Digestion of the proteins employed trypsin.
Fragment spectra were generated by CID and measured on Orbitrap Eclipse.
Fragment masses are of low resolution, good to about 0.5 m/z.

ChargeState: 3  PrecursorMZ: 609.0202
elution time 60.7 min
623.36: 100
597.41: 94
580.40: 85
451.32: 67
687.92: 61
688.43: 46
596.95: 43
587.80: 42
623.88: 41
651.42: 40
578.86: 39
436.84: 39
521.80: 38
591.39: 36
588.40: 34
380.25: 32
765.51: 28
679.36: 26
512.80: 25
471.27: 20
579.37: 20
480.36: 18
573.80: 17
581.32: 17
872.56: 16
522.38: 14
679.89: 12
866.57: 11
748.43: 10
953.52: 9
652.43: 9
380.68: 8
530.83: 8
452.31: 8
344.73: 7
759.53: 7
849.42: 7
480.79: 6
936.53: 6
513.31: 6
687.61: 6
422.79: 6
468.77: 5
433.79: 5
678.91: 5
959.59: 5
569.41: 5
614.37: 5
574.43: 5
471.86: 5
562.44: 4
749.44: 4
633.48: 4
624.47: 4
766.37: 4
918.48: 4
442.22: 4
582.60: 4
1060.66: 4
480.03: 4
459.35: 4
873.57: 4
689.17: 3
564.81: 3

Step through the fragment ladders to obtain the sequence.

The neutral mass of the precursor (m/z 609.0202, 3+) is 1824.039 Da.

y series | from C-terminus | start H2O + H+ (19.018):
y1 451.32: +432.30 = K(+304.21)
y2 580.40: +129.08 = E
y3 651.42: +71.02 = A
y4 765.51: +114.09 = N
y5 866.57: +101.06 = T
y6 953.52: +86.95 = S
Last y -> MH+ (whole peptide): 871.53 = an unresolved gap

Beginning at a proton (1.007), read the b ions from the N-terminus:
b1 442.22: +441.21 = H with the terminal +304.21
b3 688.43: +246.21 = possibly D + M, or F + V, or M(+15.99) + V (order not shown)
b4 759.53: +71.10 = A
b5 872.56: +113.03 = L/I
b6 959.59: +87.03 = S
b7 1060.66: +101.07 = T

Together the steps give [TMTpro]-H<246.21>ALSTNAEK[TMTpro], with each open stretch written as its mass. L stands for leucine or isoleucine, which have the same mass.

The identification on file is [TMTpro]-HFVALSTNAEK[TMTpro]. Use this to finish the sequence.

- FV: calculated 246.137, observed 246.21
Peptide mass: 1824.039 Da (calculated).

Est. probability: 0.99
Fragment assignments:
ion	m/z
y1	451.32
y2	580.40
y3	651.42
y4	765.51
y5	866.57
y5++	433.79
y6	953.52
y8++	569.41
b1	442.22
b3	688.43
b3++	344.73
b4	759.53
b4++	380.25
b5	872.56
b5++	436.84
b6	959.59
b6++	480.36
b7	1060.66
b7++	530.83
b8++	587.80
b9++	623.36
b10++	687.92
y2-H2O	562.44
y3-H2O	633.48
y4-NH3	748.43
y6-NH3	936.53
b6-H2O++	471.27
b7-H2O++	521.80
b8-H2O++	578.86
b10-NH3++ or b10-H2O++	679.36
y1 iso1	452.31
y2 iso1	581.32
y3 iso1	652.43
y4-NH3 iso1	749.44
y4 iso1	766.37
b5 iso1	873.57